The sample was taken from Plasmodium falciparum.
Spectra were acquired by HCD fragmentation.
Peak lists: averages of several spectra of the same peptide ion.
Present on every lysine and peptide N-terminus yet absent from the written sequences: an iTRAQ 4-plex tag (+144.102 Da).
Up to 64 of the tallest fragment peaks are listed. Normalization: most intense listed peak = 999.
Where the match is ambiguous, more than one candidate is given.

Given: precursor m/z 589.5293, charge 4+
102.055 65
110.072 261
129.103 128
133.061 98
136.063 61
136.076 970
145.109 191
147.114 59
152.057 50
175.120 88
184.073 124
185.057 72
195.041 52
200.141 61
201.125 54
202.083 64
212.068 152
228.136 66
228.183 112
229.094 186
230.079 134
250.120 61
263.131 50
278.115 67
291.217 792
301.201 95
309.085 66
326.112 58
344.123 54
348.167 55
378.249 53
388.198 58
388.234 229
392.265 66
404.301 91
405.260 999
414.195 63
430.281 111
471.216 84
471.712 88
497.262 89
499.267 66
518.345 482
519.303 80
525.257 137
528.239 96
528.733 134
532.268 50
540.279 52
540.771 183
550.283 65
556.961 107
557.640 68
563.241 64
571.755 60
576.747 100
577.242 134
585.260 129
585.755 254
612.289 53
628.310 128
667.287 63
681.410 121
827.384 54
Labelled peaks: 102.055 (Imm-E) | 110.072 (Imm-H) | 136.076 (Imm-Y) | 145.109 (tag ion) | 200.141 (int IN-CO) | 228.136 (int IN) | 229.094 (int NN) | 250.120 (int NY-CO) | 263.131 (b3 2+) | 278.115 (int NY) | 291.217 (y1) | 348.167 (b5-H2O 2+) | 388.198 (b2) | 388.234 (y2-NH3) | 405.260 (y2) | 414.195 (b6 2+) | 471.216 (b7 2+) | 471.712 (b7 2+ iso1) | 497.262 (a3) | 518.345 (y3) | 525.257 (b3) | 528.239 (b8 2+) | 576.747 (b9-NH3 2+) | 577.242 (b9-NH3 2+ iso1) | 585.260 (b9 2+) | 612.289 (b4) | 681.410 (y4) | 827.384 (b6)
Leading candidate: ENHSTNNNNYNNNYINK (confident, 99%)
PTMs: only the fixed ones; Chemical formula: C92[13C]6H147N31[15N]2O35; Monoisotopic mass: 2354.0879 Da; Explained intensity: 64%; Bond coverage: 11 of 16